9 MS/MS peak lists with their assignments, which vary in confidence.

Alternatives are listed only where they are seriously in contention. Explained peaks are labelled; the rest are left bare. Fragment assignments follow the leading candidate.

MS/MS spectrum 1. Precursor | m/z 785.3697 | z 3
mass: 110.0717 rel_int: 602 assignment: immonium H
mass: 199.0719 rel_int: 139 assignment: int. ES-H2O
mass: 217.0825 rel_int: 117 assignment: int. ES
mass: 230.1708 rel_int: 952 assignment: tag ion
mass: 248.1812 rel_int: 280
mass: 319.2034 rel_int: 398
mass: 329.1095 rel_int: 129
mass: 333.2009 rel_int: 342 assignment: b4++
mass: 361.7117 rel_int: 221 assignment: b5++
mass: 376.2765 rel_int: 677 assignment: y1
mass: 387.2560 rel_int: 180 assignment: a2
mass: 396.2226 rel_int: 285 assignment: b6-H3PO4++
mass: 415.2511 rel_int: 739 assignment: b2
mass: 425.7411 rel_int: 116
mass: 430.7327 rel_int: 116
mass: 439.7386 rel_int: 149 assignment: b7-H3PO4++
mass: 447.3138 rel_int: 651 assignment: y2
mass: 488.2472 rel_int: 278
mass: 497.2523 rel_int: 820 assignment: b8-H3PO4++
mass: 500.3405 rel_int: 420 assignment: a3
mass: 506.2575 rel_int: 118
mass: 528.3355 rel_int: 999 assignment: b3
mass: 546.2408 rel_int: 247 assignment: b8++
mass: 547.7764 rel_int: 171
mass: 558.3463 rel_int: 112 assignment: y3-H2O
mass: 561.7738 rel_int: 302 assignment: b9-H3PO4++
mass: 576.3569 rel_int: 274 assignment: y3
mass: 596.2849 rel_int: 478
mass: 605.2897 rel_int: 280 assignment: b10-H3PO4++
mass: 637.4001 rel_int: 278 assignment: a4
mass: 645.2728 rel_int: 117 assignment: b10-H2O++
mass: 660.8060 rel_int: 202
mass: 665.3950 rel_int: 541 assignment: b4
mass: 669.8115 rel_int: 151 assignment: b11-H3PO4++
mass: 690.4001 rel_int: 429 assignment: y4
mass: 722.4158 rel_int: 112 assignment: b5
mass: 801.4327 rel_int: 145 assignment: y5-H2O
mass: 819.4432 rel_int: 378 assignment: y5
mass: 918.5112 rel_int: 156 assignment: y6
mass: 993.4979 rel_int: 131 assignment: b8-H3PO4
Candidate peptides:
  [TMT6plex]-GQLHGS[Phospho]SDESEVENEAK[TMT6plex] 85%
  [TMT6plex]-GQLHGSS[Phospho]DESEVENEAK[TMT6plex] 10%
The fragments leave the site open.
Molecular formula: C88[13C]8H155N24[15N]2O40P
Precursor mass error: +1.4 ppm
Share of listed intensity explained: 83%
Protein match: U3 small nucleolar RNA-associated protein 18 homolog (Utp18, Q5SSI6)

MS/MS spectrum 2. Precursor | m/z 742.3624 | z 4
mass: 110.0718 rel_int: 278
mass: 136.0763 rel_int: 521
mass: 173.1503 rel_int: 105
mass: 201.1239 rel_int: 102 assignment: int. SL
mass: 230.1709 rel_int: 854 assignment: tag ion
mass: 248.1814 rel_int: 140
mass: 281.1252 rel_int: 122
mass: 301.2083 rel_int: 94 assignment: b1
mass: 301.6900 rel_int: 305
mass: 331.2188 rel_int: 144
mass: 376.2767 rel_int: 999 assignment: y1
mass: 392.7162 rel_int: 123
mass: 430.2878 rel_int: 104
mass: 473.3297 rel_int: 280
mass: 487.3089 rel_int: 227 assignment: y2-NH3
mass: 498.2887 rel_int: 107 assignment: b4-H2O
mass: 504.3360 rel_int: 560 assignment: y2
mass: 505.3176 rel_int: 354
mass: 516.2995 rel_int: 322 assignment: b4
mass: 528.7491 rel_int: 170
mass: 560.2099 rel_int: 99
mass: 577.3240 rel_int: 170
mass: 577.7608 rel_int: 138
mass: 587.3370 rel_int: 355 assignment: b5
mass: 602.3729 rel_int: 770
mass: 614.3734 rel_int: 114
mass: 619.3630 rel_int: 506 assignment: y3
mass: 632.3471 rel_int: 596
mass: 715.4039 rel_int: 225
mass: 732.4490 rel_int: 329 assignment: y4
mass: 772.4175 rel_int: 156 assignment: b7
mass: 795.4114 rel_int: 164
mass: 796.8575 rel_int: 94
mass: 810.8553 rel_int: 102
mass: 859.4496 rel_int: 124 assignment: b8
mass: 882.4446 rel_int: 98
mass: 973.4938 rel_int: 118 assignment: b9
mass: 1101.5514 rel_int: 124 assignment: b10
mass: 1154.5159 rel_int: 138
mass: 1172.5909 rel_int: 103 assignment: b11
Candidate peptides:
  [TMT6plex]-AAGSAQGSNQAPNS[Phospho]PSEGNSLLDQK[TMT6plex] 65%
  [TMT6plex]-AAGSAQGSNQAPNSPSEGNS[Phospho]LLDQK[TMT6plex] 15%
  [TMT6plex]-AAGSAQGSNQAPNSPS[Phospho]EGNSLLDQK[TMT6plex] 15%
The fragments leave the site open.
Protein match: Cingulin-like protein 1 (Cgnl1, Q6AW69)

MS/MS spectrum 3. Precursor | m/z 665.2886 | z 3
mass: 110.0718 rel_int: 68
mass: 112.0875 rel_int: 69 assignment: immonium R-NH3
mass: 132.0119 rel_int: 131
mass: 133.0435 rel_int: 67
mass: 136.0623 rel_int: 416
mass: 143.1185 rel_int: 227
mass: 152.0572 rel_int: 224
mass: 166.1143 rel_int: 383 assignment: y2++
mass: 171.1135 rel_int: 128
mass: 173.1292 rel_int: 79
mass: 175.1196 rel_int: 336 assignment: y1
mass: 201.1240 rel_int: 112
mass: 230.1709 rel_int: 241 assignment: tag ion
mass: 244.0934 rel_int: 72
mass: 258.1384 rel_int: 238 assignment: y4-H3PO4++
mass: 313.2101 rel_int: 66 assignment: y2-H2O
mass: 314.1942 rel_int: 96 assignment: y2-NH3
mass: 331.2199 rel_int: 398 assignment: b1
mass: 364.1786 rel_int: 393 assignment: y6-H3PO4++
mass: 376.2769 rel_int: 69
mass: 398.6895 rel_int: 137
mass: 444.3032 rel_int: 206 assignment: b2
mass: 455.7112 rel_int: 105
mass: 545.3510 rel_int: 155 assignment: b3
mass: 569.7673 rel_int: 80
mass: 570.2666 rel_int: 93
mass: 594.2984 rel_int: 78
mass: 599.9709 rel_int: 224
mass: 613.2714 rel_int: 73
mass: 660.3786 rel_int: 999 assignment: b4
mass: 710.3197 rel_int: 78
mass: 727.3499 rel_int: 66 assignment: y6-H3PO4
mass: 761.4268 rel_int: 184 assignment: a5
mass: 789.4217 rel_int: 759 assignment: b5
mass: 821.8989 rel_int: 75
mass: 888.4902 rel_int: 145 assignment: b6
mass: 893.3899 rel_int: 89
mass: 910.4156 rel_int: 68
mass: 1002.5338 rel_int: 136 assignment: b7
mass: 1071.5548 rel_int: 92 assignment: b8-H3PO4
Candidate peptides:
  [TMT6plex]-TLTDEVNS[Phospho]PDS[Phospho]DRR 99%
Molecular formula: C71[13C]4H127N22[15N]O36P2
Precursor mass error: +2.3 ppm
Share of listed intensity explained: 65%
Protein match: SWI/SNF complex subunit SMARCC2 (Smarcc2, Q6PDG5)

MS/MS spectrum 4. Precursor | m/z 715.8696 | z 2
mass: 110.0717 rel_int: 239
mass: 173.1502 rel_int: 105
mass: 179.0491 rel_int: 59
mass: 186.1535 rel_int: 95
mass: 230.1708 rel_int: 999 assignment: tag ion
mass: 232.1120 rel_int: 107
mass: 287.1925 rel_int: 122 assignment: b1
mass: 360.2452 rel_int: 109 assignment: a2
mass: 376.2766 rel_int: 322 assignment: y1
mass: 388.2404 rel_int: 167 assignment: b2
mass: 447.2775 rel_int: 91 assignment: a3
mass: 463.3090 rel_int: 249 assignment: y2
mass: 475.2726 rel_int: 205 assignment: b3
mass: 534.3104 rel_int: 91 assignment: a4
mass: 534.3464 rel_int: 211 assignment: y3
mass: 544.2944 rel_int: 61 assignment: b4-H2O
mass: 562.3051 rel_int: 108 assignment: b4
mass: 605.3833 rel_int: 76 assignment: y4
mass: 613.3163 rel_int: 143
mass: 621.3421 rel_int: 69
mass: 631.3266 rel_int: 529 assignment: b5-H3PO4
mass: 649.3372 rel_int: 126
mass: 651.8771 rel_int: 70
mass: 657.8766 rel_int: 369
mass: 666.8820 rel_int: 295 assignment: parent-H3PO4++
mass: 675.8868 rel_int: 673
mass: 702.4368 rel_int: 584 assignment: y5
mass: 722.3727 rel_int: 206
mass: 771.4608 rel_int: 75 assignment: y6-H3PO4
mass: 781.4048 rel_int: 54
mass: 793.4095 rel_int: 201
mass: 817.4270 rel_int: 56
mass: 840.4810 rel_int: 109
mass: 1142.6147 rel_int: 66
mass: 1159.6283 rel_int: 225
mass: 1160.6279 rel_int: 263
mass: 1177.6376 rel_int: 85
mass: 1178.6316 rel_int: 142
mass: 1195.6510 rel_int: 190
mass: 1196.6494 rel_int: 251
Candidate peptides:
  [TMT6plex]-GTSSS[Phospho]PAASK[TMT6plex] 98%
Molecular formula: C51[13C]8H102N13[15N]2O23P
Precursor mass error: +1.9 ppm
Share of listed intensity explained: 52%
Protein match: E3 ubiquitin-protein ligase DTX3L (Dtx3l, Q3UIR3)

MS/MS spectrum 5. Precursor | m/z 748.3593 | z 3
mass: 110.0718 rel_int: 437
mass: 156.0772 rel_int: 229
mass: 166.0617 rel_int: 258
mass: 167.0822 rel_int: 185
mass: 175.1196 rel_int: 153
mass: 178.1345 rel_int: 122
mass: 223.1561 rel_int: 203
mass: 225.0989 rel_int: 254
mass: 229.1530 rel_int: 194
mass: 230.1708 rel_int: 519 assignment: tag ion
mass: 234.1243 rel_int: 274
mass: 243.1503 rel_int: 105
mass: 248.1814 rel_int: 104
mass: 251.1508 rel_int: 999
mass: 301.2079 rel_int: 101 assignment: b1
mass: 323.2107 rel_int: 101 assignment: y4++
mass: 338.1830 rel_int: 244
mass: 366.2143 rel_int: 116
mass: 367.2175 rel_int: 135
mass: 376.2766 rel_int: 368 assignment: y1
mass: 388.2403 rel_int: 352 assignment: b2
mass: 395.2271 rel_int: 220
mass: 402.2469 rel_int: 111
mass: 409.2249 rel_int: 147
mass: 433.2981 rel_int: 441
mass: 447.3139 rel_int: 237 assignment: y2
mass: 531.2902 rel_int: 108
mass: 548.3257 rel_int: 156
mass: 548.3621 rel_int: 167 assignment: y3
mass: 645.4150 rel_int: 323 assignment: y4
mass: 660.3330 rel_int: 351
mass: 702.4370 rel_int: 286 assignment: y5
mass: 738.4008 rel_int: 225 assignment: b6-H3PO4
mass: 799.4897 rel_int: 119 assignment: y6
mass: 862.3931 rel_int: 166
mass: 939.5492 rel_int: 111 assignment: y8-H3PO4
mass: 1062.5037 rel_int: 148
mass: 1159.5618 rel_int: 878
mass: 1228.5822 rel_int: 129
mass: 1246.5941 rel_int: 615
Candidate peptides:
  [TMT6plex]-ASPPSS[Phospho]PC[Carbamidomethyl]LAS[Phospho]PGPTAK[TMT6plex] 80%
  [TMT6plex]-ASPPS[Phospho]SPC[Carbamidomethyl]LAS[Phospho]PGPTAK[TMT6plex] 20%
The fragments leave the site open.
Protein match: Cationic amino acid transporter 4 (Slc7a4, Q8BLQ7)

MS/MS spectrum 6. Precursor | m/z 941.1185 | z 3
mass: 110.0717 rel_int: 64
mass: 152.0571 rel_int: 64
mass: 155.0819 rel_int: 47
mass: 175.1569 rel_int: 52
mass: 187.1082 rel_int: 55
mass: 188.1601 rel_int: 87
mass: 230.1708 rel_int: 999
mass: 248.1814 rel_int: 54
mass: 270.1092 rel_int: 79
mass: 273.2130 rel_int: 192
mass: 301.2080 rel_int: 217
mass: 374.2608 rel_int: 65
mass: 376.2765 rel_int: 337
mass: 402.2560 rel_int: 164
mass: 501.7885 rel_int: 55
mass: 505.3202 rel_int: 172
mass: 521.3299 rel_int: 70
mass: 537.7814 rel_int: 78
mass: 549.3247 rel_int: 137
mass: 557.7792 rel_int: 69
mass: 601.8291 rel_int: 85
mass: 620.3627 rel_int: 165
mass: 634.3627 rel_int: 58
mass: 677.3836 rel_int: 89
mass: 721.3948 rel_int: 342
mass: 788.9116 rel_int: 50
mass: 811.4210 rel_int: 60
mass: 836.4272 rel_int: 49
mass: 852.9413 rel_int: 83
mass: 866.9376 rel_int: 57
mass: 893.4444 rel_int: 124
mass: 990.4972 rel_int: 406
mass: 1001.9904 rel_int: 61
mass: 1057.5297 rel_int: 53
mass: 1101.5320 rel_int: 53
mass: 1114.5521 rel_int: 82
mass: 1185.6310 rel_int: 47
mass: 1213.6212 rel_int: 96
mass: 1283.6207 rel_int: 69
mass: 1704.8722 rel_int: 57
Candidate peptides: none found

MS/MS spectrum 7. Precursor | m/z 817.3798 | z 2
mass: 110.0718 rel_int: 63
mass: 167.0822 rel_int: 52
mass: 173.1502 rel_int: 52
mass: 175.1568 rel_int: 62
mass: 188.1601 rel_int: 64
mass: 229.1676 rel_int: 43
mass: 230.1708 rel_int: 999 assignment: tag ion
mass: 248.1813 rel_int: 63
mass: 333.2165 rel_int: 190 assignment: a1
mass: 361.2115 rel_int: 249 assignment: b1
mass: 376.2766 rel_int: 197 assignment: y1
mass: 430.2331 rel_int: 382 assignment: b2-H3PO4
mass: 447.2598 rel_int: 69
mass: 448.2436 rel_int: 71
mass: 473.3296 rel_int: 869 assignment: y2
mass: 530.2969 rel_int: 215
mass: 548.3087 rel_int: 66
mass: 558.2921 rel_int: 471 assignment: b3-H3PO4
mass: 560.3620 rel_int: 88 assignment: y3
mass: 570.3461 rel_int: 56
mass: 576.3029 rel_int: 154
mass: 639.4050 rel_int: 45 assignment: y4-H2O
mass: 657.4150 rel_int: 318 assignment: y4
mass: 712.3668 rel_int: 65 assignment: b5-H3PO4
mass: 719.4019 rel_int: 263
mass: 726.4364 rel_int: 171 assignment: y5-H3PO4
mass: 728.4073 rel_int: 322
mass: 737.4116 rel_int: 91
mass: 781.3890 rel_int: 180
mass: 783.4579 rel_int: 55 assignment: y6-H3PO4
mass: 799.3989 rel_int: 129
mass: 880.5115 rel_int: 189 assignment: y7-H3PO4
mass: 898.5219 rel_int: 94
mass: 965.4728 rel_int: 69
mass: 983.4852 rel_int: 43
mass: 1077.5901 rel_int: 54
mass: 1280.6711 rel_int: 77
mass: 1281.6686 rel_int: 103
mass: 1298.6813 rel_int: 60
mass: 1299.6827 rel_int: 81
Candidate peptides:
  [TMT6plex]-MS[Phospho]QPGS[Phospho]PSPK[TMT6plex] 90%
  [TMT6plex]-MS[Phospho]QPGSPS[Phospho]PK[TMT6plex] 10%
The fragments leave the site open.
Molecular formula: C58[13C]8H112N14[15N]2O25P2S
Precursor mass error: +3.7 ppm
Share of listed intensity explained: 62%
Protein match: Chromodomain-helicase-DNA-binding protein 4 (Chd4, Q6PDQ2)

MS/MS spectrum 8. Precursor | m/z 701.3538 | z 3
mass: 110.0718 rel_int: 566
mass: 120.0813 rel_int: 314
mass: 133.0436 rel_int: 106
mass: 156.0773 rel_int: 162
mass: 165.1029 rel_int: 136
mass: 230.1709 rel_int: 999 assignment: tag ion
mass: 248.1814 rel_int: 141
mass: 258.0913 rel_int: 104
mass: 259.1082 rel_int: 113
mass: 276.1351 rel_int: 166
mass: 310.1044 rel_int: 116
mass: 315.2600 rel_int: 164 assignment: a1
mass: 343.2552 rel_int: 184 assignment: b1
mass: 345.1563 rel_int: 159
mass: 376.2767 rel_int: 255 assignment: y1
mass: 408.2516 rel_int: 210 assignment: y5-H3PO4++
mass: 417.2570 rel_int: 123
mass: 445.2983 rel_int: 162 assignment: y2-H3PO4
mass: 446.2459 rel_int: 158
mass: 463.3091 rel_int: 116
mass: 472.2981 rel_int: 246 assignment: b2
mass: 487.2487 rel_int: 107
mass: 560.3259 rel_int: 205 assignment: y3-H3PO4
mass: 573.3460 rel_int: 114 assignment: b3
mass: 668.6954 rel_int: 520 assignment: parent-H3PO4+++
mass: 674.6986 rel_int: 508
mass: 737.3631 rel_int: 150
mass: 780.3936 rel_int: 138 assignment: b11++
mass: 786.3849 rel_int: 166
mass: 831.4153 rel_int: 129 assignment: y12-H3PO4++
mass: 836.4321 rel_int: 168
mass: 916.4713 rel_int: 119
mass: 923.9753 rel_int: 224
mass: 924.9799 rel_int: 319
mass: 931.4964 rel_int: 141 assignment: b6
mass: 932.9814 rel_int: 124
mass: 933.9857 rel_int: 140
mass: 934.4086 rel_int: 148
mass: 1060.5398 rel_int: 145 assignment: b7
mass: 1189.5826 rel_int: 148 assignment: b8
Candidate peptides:
  [TMT6plex]-IETQTQ[Deamidated]EEVRDS[Phospho]K[TMT6plex] 70%
  [TMT6plex]-IETQ[Deamidated]TQEEVRDS[Phospho]K[TMT6plex] 25%
The fragments leave the site open.
Protein match: Secretogranin-2 (Scg2, Q03517)

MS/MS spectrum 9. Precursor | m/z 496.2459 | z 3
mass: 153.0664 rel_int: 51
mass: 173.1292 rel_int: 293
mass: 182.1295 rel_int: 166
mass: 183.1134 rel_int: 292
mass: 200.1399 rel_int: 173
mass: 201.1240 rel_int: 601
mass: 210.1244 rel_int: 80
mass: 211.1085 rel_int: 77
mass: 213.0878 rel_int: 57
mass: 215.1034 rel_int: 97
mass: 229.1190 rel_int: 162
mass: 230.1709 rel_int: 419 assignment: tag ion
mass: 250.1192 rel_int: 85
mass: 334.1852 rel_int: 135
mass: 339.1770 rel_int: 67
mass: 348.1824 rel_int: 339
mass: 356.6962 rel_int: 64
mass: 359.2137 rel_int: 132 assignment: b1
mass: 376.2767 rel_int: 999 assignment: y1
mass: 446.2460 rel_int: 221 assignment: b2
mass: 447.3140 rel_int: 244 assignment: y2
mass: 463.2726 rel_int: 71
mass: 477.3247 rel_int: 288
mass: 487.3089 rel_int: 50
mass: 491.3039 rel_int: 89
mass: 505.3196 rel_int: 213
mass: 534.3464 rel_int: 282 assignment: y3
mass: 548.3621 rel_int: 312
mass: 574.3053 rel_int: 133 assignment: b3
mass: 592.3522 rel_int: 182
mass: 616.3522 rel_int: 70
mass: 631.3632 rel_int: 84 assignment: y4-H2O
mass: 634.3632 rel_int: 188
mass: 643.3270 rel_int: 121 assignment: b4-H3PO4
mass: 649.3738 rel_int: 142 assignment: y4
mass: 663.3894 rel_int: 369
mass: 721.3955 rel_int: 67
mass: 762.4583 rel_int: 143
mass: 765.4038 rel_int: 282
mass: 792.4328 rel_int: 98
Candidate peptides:
  [TMT6plex]-ESQS[Phospho]PDSAK[TMT6plex] 99%
Molecular formula: C53[13C]8H102N13[15N]2O25P
Precursor mass error: +2.7 ppm
Share of listed intensity explained: 35%

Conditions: The sample originates from Mus musculus. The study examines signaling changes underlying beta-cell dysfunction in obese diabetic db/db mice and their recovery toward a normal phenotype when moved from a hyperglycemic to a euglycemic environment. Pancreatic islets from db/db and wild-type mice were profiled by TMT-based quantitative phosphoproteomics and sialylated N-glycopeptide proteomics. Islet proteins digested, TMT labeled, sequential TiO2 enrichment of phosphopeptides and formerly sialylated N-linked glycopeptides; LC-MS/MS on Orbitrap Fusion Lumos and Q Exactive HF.